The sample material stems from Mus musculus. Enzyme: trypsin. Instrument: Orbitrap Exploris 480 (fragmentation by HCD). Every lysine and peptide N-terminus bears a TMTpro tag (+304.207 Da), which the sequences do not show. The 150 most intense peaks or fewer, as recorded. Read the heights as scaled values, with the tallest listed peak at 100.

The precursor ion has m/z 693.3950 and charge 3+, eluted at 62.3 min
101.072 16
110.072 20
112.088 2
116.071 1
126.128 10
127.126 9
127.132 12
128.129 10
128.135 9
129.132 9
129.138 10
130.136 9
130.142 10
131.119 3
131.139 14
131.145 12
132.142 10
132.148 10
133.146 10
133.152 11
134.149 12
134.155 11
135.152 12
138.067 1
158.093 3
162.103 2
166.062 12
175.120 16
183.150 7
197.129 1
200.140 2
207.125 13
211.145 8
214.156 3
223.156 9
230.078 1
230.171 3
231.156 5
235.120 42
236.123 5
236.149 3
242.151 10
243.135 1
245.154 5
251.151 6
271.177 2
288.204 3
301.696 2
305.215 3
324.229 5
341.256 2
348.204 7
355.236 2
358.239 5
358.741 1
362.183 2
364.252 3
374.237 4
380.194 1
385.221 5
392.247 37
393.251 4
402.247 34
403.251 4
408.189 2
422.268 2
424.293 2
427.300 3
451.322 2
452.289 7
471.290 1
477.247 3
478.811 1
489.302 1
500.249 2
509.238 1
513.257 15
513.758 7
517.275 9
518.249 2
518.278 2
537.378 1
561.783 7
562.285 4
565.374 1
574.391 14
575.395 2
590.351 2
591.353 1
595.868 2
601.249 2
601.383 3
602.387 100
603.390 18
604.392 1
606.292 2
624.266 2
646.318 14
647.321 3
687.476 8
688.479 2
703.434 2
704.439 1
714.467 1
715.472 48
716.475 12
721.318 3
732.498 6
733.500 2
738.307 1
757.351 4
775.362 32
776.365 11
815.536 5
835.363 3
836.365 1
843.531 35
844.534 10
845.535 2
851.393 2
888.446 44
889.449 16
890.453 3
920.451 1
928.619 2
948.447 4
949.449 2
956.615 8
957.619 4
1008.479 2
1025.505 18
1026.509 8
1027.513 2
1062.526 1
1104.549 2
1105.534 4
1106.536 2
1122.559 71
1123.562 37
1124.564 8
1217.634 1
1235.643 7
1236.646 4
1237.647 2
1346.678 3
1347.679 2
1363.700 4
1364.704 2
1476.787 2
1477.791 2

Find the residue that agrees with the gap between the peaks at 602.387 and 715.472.
The interval measures 113.085 and matches leucine or isoleucine (L/I), residue mass 113.084.

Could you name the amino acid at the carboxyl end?
Arginine [R].

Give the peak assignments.
mz,ion
175.120,y(1)
288.204,y(2)
402.247,y(3)
517.275,y(4)
646.318,y(5)
775.362,y(6)
888.446,y(7)
1025.505,y(8)
513.257,y(8)²⁺
1122.559,y(9)
561.783,y(9)²⁺
1235.643,y(10)
1363.700,y(11)
1476.787,y(12)
392.247,b(1)
489.302,b(2)
602.387,b(3)
715.472,b(4)
843.531,b(5)
956.615,b(6)
595.868,b(8)²⁺
158.093,y(1)-NH3
271.177,y(2)-NH3
385.221,y(3)-NH3
500.249,y(4)-NH3
757.351,y(6)-H2O
1008.479,y(8)-NH3
1104.549,y(9)-H2O
1105.534,y(9)-NH3
1217.634,y(10)-H2O
1346.678,y(11)-NH3
471.290,b(2)-H2O
364.252,a(1)
574.391,a(3)
687.476,a(4)
815.536,a(5)
928.619,a(6)
183.150,int. PL-CO
207.125,int. PH-CO
211.145,int. PL
214.156,int. LQ-CO
223.156,int. HI-CO
230.078,int. DN
235.120,int. PH
242.151,int. LQ
243.135,int. IE
251.151,int. HI
324.229,int. PLL
348.204,int. LPH
355.236,int. LLQ
362.183,int. HIE-H2O
380.194,int. HIE
452.289,int. PLLQ
477.247,int. PHIE
509.238,int. HIEE
565.374,int. PLLQL
606.292,int. PHIEE
721.318,int. PHIEED
101.072,imm(Q)
110.072,imm(H)
112.088,imm(R-NH3)
305.215,whole tag
126.128,reporter ion
127.126,reporter ion
127.132,reporter ion
128.129,reporter ion
128.135,reporter ion
129.132,reporter ion
129.138,reporter ion
130.136,reporter ion
130.142,reporter ion
131.139,reporter ion
131.145,reporter ion
132.142,reporter ion
132.148,reporter ion
133.146,reporter ion
133.152,reporter ion
134.149,reporter ion
134.155,reporter ion
135.152,reporter ion
236.123,int. PH iso1
393.251,b(1) iso1
403.251,y(3) iso1
513.758,y(8)²⁺ iso1
518.278,y(4) iso1
562.285,y(9)²⁺ iso1
575.395,a(3) iso1
603.390,b(3) iso1
604.392,b(3) iso2
647.321,y(5) iso1
688.479,a(4) iso1
716.475,b(4) iso1
776.365,y(6) iso1
844.534,b(5) iso1
845.535,b(5) iso2
889.449,y(7) iso1
890.453,y(7) iso2
957.619,b(6) iso1
1026.509,y(8) iso1
1027.513,y(8) iso2
1106.536,y(9)-NH3 iso1
1123.562,y(9) iso1
1124.564,y(9) iso2
1236.646,y(10) iso1
1237.647,y(10) iso2
1347.679,y(11)-NH3 iso1
1364.704,y(11) iso1
1477.791,y(12) iso1

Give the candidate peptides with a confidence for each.
- SPLLQLPHIEEDNLR (prob. 0.99)

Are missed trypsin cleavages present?
Zero.

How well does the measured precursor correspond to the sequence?
Against the calculated m/z of 693.3904, the error is +6.7 ppm.